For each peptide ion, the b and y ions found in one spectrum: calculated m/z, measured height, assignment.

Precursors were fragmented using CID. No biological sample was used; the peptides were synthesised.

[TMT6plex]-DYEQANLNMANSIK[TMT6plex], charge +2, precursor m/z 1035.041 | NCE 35
345.197 <250> b1, 376.276 <500> y1,
489.360 <170> y2, 503.781 <40> y7++,
508.260 <200> b2, 560.323 <40> y8++,
576.392 <260> y3, 617.345 <20> y9++,
637.303 <490> b3, 652.863 <20> y10++,
690.435 <290> y4, 716.893 <30> y11++,
761.472 <390> y5, 765.362 <669> b4,
781.414 <40> y12++, 836.399 <450> b5,
862.946 <60> y13++, 892.512 <420> y6,
950.442 <519> b6, 1006.555 <999> y7,
1063.526 <380> b7, 1119.639 <250> y8,
1177.569 <410> b8, 1233.682 <370> y9,
1304.719 <370> y10, 1308.609 <270> b9,
1379.646 <260> b10, 1432.778 <300> y11,
1493.689 <130> b11, 1561.821 <120> y12,
1580.721 <120> b12, 1693.805 <240> b13,
1724.884 <120> y13

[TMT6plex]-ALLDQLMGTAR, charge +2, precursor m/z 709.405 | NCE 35
246.156 <10> y2, 301.207 <140> b1,
404.225 <50> y4, 414.291 <200> b2,
527.375 <130> b3, 535.266 <60> y5,
559.305 <10> y10++, 642.402 <999> b4,
648.350 <50> y6, 770.461 <120> b5,
776.408 <809> y7, 883.545 <150> b6,
891.435 <160> y8, 1004.519 <160> y9,
1014.586 <120> b7, 1071.607 <30> b8,
1117.603 <160> y10, 1172.655 <40> b9,
1243.692 <50> b10

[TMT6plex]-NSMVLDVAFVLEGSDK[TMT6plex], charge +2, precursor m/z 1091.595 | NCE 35
376.276 <228> y1, 431.245 <43> b2,
491.303 <29> y2, 562.286 <114> b3,
635.356 <57> y4, 661.354 <100> b4,
704.880 <114> y11++, 764.399 <43> y5,
774.438 <57> b5, 810.956 <14> y13++,
876.476 <14> y14++, 877.483 <157> y6,
889.465 <371> b6, 919.992 <86> y15++,
976.551 <100> y7, 988.534 <214> b7,
1059.571 <999> b8, 1123.620 <71> y8,
1194.657 <214> y9, 1206.639 <86> b9,
1293.725 <143> y10, 1305.707 <100> b10,
1408.752 <71> y11, 1418.792 <43> b11,
1521.836 <57> y12, 1547.834 <29> b12,
1620.905 <57> y13, 1751.945 <14> y14,
1806.915 <86> b15, 1838.977 <29> y15

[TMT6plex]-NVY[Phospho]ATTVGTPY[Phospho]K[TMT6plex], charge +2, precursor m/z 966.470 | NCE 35
344.213 <100> b1, 376.276 <280> y1,
443.282 <130> b2, 487.251 <10> y6++,
588.299 <10> y8++, 619.305 <70> y2,
686.311 <160> b3, 716.358 <999> y3,
757.348 <200> b4, 794.867 <40> y11++,
817.406 <140> y4, 858.396 <300> b5,
874.427 <549> y5, 959.444 <50> b6,
973.496 <40> y6, 1058.512 <569> b7,
1074.543 <90> y7, 1115.534 <140> b8,
1175.591 <80> y8, 1216.581 <100> b9,
1246.628 <70> y9, 1489.658 <40> y10,
1556.664 <40> b11, 1588.726 <20> y11

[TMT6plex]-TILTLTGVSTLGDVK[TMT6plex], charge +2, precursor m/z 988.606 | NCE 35
331.218 <138> b1, 376.276 <999> y1,
444.302 <207> b2, 474.782 <103> y7++,
475.344 <723> y2, 557.386 <276> b3,
590.371 <138> y3, 603.351 <69> y10++,
647.393 <379> y4, 658.434 <448> b4,
659.893 <930> y11++, 710.416 <999> y12++,
760.477 <276> y5, 766.958 <34> y13++,
771.518 <551> b5, 823.500 <172> y14++,
861.524 <172> y6, 872.565 <586> b6,
929.587 <448> b7, 948.556 <758> y7,
1028.655 <482> b8, 1047.625 <241> y8,
1104.646 <586> y9, 1115.687 <172> b9,
1205.694 <758> y10, 1216.735 <69> b10,
1318.778 <620> y11, 1329.819 <103> b11,
1386.841 <448> b12, 1419.826 <344> y12,
1501.867 <723> b13, 1532.910 <241> y13,
1600.936 <792> b14, 1645.994 <103> y14

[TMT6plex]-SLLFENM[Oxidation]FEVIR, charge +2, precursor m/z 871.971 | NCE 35
430.286 <999> b2, 543.370 <999> b3,
819.481 <999> b5, 924.461 <500> y7,
1200.572 <500> y9

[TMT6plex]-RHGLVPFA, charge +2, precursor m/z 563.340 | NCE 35
237.123 <120> y2, 334.176 <579> y3,
347.222 <250> b4++, 386.271 <80> b1,
396.756 <460> b5++, 433.245 <60> y4,
445.282 <430> b6++, 518.816 <390> b7++,
523.330 <40> b2, 546.329 <30> y5,
580.352 <20> b3, 693.436 <190> b4,
740.409 <60> y7, 792.504 <999> b5

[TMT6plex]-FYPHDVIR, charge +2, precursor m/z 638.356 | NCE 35
288.203 <50> y2, 368.709 <30> y6++,
377.239 <420> b1, 387.271 <799> y3,
445.224 <769> b5++, 494.758 <410> b6++,
502.298 <110> y4, 540.302 <519> b2,
551.300 <170> b7++, 736.410 <619> y6,
774.414 <110> b4, 889.441 <999> b5,
899.473 <450> y7, 988.509 <150> b6,
1101.593 <280> b7

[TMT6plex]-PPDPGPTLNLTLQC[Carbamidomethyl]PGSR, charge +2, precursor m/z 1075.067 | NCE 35
416.225 <10> y4, 539.303 <739> b3,
576.256 <10> y5, 704.314 <20> y6,
805.920 <20> y15++, 817.398 <20> y7,
911.959 <60> y17++, 918.446 <20> y8,
1031.530 <30> y9, 1118.604 <10> b9,
1145.573 <20> y10, 1231.688 <20> b10,
1445.820 <10> b12, 1456.758 <20> y13,
1513.779 <10> y14, 1573.879 <20> b13,
1610.832 <999> y15, 1733.909 <20> b14,
1822.912 <30> y17

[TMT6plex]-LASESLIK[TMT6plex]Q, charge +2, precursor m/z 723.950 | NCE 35
343.254 <465> b1, 409.271 <46> y5++,
414.291 <256> b2, 473.792 <46> y6++,
501.323 <209> b3, 504.334 <465> y2,
517.308 <93> y7++, 552.827 <163> y8++,
617.418 <511> y3, 630.366 <488> b4,
650.916 <999> b8++, 717.398 <186> b5,
730.502 <116> y4, 817.534 <488> y5,
830.482 <349> b6, 943.566 <418> b7,
946.577 <209> y6, 1033.609 <395> y7,
1104.646 <767> y8

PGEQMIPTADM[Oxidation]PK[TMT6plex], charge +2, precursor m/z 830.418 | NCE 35
284.124 <70> b3, 376.276 <20> y1,
412.183 <70> b4, 473.328 <60> y2,
502.768 <10> y7++, 543.223 <120> b5,
620.364 <110> y3, 656.307 <400> b6,
735.391 <40> y4, 753.360 <20> b7,
806.428 <30> y5, 907.476 <20> y6,
925.445 <20> b9, 1004.528 <999> y7,
1040.472 <70> b10, 1117.612 <70> y8,
1187.507 <20> b11, 1248.653 <20> y9

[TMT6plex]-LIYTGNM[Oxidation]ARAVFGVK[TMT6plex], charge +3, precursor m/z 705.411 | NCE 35
343.254 <574> b1, 376.276 <389> y1,
456.338 <426> b2, 475.344 <111> y2,
503.324 <55> y7++, 532.366 <426> y3,
538.843 <166> y8++, 612.360 <37> y9++,
619.402 <296> b3, 633.347 <130> b9++,
668.866 <240> b10++, 679.434 <721> y4,
697.892 <37> y11++, 718.400 <111> b11++,
720.449 <185> b4, 748.416 <166> y12++,
777.471 <92> b5, 778.502 <259> y5,
791.934 <130> b12++, 820.445 <166> b13++,
829.948 <906> y13++, 849.540 <296> y6,
869.979 <259> b14++, 886.490 <999> y14++,
891.514 <148> b6, 1038.549 <55> b7,
1109.586 <37> b8